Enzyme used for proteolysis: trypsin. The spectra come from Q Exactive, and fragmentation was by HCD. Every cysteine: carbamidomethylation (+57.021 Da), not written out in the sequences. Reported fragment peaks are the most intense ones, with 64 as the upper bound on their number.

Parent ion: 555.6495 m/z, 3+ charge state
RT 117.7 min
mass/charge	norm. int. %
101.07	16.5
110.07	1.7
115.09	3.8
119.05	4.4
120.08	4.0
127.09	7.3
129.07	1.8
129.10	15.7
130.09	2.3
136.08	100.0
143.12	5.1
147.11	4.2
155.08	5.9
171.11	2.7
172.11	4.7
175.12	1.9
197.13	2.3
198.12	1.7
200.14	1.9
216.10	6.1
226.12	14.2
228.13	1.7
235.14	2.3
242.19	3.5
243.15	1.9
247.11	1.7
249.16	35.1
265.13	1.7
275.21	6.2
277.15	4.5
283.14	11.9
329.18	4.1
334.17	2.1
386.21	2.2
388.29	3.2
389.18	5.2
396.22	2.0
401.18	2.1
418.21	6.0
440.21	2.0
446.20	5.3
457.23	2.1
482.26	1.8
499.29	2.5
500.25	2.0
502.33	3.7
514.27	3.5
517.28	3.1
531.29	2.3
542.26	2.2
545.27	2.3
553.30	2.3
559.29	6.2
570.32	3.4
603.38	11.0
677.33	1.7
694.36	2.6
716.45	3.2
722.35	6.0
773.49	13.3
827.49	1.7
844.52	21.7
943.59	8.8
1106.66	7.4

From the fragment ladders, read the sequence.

For precursor m/z 555.6495 and charge 3+: neutral mass 1663.927 Da.

The y series is read from the C-terminus and starts from water plus a proton (19.018):
y1 147.11: +128.09 = K
y2 275.21: +128.10 = K
y3 388.29: +113.08 = L/I
y4 502.33: +114.04 = N
y5 603.38: +101.05 = T
y7 773.49: +170.11 = a gap that may be A + V, or G + L/I (this step gives no order)
y8 844.52: +71.03 = A
y9 943.59: +99.07 = V
y10 1106.66: +163.07 = Y
Difference between MH+ and the last y ion: 558.27 = an unassigned stretch

b series, N-terminal residue first, counted from a proton (1.007):
b2 277.15: +276.14 = a gap that may be L/I + Y (this step gives no order)
b3 334.17: +57.02 = G
b5 559.29: +225.12 = a gap that may be P + Q (this step gives no order)
b6 722.35: +163.06 = Y

Partial sequence: [276.14]G[225.12]YVA[170.11]TNLKK. Mass does not tell L from I, so L stands for either.

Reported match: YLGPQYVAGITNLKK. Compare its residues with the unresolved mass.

YL weighs 276.147, for the gap of 276.14.
PQ weighs 225.111, for the gap of 225.12.
GI weighs 170.106, for the gap of 170.11.
The peptide's calculated mass is 1663.930 Da.

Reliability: 99%
What each peak is: imm(Y) 136.08 | a2 249.16 | y8 844.52 | imm(Q) 101.07 | y1-18 129.10 | int(PQ) 226.12 | y7 773.49 | int(GPQ) 283.14 | y5 603.38 | y9 943.59 | y10 1106.66 | int(GP-28) 127.09 | b5 559.29 | y2 275.21 | int(TN) 216.10 | b6 722.35 | int(GP) 155.08 | int(GPQY) 446.20 | int(PQY) 389.18 | int(LG-28) 143.12 | b2 277.15 | y1 147.11 | int(ITN) 329.18 | y4 502.33 | int(LK) 242.19 | y3 388.29 | int(LG) 171.11 | a6 694.36 | a5 531.29 | y1-17 130.09 | b5-17 542.26 | b3 334.17 | int(LGPQ) 396.22 | int(NL-28) 200.14 | int(AG) 129.07 | int(PQ-28) 198.12 | int(NL) 228.13 | y8-17 827.49